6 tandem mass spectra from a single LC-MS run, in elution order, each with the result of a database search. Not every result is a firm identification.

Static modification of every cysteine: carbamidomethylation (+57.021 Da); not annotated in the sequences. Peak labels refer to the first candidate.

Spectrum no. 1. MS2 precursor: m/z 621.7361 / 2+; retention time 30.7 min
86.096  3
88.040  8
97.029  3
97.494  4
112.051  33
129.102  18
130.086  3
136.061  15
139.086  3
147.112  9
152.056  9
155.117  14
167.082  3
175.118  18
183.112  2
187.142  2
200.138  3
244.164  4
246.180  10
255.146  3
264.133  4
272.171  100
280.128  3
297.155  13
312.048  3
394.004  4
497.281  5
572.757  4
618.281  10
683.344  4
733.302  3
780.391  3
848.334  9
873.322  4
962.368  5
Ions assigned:
mz,ion
175.118,y1
272.171,y2
618.281,y6
733.302,y7
848.334,y8
962.368,y9
255.146,y2-NH3
183.112,b2-H3PO4
297.155,b3-H3PO4
873.322,b9-H3PO4
86.096,L/I immonium
88.040,D immonium
Proposed peptide: S(ph)INDDGSSDPR
Probability correct: 50%
Next best: S(ph)LNDDGSSDPR (50%)
These differ only by I and L, which have the same mass.

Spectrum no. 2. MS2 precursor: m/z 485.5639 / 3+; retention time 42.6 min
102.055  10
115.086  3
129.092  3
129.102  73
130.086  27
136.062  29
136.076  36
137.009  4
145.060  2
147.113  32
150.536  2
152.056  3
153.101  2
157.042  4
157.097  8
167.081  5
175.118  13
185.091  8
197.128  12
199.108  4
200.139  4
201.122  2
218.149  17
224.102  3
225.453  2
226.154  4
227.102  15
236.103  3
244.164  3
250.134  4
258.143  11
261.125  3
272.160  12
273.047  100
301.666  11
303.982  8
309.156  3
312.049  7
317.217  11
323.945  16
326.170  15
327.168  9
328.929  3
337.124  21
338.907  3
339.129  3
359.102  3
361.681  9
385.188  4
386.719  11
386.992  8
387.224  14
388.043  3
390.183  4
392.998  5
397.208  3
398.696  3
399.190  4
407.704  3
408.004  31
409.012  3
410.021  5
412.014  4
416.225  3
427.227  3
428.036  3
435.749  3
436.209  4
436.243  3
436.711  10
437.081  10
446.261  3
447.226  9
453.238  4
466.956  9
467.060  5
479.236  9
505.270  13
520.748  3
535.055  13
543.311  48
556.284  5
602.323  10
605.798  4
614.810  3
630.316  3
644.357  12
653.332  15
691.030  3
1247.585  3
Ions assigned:
mz,ion
147.113,y1
218.149,y2
317.217,y3
446.261,y4
543.311,y5
272.160,y5^2+
644.357,y6
258.143,b2
129.102,y1-H2O
130.086,y1-NH3
200.139,y2-H2O
201.122,y2-NH3
614.810,y11-H3PO4^2+
327.168,b3-H3PO4
407.704,b7-H3PO4^2+
520.748,b9-H3PO4^2+
605.798,b11-H3PO4^2+
326.170,internal PEV
397.208,internal PEVA
102.055,E immonium
Proposed peptide: KES(ph)KEETPEVAK
Probability correct: 60%
Next best: KESKEET(ph)PEVAK (35%)
The fragments leave the site open.

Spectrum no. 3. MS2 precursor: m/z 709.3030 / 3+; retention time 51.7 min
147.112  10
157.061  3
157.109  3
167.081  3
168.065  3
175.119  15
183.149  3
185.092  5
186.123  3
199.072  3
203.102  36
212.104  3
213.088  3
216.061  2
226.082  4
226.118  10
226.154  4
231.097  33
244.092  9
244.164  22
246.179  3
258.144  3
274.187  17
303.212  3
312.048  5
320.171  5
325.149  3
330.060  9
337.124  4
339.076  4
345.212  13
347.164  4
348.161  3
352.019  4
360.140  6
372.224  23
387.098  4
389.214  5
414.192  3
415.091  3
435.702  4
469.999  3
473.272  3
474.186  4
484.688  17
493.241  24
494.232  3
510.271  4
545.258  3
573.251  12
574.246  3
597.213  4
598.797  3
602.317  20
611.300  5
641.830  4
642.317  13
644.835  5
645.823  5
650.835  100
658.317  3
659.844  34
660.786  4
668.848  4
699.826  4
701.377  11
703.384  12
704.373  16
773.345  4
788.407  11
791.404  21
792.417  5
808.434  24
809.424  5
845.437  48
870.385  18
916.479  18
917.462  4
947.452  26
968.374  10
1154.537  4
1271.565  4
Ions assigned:
mz,ion
147.112,y1
244.164,y2
345.212,y3
473.272,y4
602.317,y5
701.377,y6
788.407,y7
845.437,y8
916.479,y9
231.097,b2
360.140,b3
474.186,b4
573.251,b5
226.154,y2-H2O
598.797,y12-H3PO4^2+
213.088,b2-H2O
203.102,a2
545.258,a5
Proposed peptide: TEENVSDGS(ph)PNAGSVEQTPK
Probability correct: 98%
PTMs: phosphorylation on S9
Protein match: Cyclin-dependent kinase inhibitor 1B (CDKN1B, A0A1D5RC88)
Taxon: Macaca mulatta
Residues the ladder does not order: T1-E2, S6-N11

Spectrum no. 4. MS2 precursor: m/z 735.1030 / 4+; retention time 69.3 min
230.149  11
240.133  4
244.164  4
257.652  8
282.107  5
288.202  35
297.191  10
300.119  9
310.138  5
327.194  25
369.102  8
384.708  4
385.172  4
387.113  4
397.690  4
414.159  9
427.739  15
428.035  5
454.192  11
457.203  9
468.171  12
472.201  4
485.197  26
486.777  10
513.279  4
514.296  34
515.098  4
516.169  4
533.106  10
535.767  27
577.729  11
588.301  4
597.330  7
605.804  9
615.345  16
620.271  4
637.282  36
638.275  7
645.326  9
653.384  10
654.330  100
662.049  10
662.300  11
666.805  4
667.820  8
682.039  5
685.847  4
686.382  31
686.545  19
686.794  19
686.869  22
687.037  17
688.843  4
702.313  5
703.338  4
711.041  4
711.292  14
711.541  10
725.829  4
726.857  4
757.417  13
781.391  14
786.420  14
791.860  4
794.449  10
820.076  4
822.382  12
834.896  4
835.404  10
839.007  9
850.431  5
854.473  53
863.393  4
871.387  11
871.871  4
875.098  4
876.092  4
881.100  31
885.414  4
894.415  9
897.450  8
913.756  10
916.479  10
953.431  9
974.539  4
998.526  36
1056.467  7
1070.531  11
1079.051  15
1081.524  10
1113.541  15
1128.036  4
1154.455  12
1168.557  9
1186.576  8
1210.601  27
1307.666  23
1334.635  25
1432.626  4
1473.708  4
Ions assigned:
mz,ion
288.202,y2
514.296,y4
257.652,y4^2+
615.345,y5
686.382,y6
757.417,y7
854.473,y8
427.739,y8^2+
998.526,y10
1113.541,y11
1210.601,y12
605.804,y12^2+
1307.666,y13
654.330,y13^2+
597.330,y5-H2O
645.326,y13-H2O^2+
688.843,y14-H3PO4^2+
885.414,y17-NH3^2+
240.133,internal APA
282.107,internal PSD-H2O
297.191,internal PAK
300.119,internal PSD
310.138,internal PPD
414.159,internal PSDN
454.192,internal PPDGS
485.197,internal PSDNA
Proposed peptide: AQPSDNAPAKGNKSPS(ph)PPDGSPAATPEIR
Probability correct: 50%
Next best: AQPSDNAPAKGNKS(ph)PSPPDGSPAATPEIR (30%); AQPS(ph)DNAPAKGNKSPSPPDGSPAATPEIR (10%)
The fragments leave the site open.

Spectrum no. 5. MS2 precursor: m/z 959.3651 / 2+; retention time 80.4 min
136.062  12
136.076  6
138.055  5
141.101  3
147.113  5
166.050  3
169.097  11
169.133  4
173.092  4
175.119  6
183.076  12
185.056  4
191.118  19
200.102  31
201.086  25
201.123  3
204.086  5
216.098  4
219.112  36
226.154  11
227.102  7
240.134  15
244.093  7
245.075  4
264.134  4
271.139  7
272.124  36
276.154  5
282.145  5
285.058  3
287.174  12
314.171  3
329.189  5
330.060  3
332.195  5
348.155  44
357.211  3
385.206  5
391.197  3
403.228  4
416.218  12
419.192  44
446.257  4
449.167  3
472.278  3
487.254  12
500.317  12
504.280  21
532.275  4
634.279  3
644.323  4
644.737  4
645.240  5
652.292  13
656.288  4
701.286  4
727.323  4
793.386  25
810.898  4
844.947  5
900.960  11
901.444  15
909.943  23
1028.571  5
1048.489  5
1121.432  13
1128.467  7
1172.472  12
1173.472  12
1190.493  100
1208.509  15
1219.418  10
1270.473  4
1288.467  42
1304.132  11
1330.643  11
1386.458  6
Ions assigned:
mz,ion
147.113,y1
1386.458,y11
219.112,b2
348.155,b3
419.192,b4
532.275,b5
652.292,y6-H3PO4
1288.467,y11-H3PO4
644.737,y11-H3PO4^2+
701.286,y12-H3PO4^2+
191.118,a2
391.197,a4
504.280,a5
272.124,internal AEA
314.171,internal EAL
385.206,internal AEAL
136.076,Y immonium
645.240,y11-H3PO4^2+ M+1
Proposed peptide: FAEALPS(ph)NEEGESYS(ph)K
Probability correct: 60%
Next best: FAEALPS(ph)NEEGES(ph)YSK (30%)
The fragments leave the site open.

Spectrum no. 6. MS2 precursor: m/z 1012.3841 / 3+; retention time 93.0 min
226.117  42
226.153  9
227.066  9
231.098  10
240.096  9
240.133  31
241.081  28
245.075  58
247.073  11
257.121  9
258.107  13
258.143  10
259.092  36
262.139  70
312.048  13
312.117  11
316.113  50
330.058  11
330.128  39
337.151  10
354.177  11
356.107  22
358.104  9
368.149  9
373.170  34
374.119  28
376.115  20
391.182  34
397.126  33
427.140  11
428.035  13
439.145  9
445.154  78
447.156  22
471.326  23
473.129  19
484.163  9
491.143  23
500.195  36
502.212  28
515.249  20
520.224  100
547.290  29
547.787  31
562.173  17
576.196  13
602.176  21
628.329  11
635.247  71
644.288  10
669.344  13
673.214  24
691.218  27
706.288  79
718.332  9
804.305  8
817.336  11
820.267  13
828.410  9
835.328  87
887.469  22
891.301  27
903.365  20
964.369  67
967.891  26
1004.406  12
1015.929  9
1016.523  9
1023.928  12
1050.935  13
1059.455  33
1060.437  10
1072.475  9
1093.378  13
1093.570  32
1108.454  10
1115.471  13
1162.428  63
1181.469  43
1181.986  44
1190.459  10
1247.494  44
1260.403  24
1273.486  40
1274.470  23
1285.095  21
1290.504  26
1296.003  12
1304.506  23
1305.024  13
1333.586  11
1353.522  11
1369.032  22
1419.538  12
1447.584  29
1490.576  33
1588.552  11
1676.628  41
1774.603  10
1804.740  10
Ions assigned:
mz,ion
262.139,y2
391.182,y3
520.224,y4
635.247,y5
706.288,y6
835.328,y7
964.369,y8
1260.403,y10
1588.552,y13
1774.603,y15
1108.454,y19^2+
1296.003,y22^2+
1353.522,y23^2+
330.128,b3
445.154,b4
576.196,b5
691.218,b6
820.267,b7
891.301,b8
1447.584,b13
373.170,y3-H2O
502.212,y4-H2O
1162.428,y10-H3PO4
1290.504,y11-H3PO4
1419.538,y12-H3PO4
1490.576,y13-H3PO4
1676.628,y15-H3PO4
1804.740,y16-H3PO4
1023.928,y18-H3PO4^2+
1059.455,y19-H3PO4^2+
1181.469,y21-H3PO4^2+
1304.506,y23-H3PO4^2+
1369.032,y24-H3PO4^2+
312.117,b3-H2O
427.140,b4-H2O
673.214,b6-H2O
227.066,internal ED-H2O
231.098,internal EE-CO
240.096,internal EQ-H2O
240.133,internal EK-H2O
241.081,internal EE-H2O
245.075,internal ED
247.073,internal DM
258.107,internal EQ
258.143,internal EK
259.092,internal EE
316.113,internal DEA
356.107,internal EED-H2O
358.104,internal EDM-H2O
374.119,internal EED
376.115,internal EDM
447.156,internal MDEA
491.143,internal EDMD
Proposed peptide: AEEDMDEAIEKGEAEQS(ph)EEEADEEDK
Probability correct: 99%
PTMs: phosphorylation on S17
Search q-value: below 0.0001
Residues the ladder does not order: A1-E3, I9-K11, G12-E13, A14-Q16, S17-E18, D25-K26

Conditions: The study covers Macaca mulatta and Rattus norvegicus. Recorded for this sample: material: dorsolateral prefrontal cortex; time: 15.5 years of age; age group: young; extract: heat-stable fraction, TiO2 phosphopeptide enrichment. Cleavage enzyme: trypsin. Instrument: Q Exactive.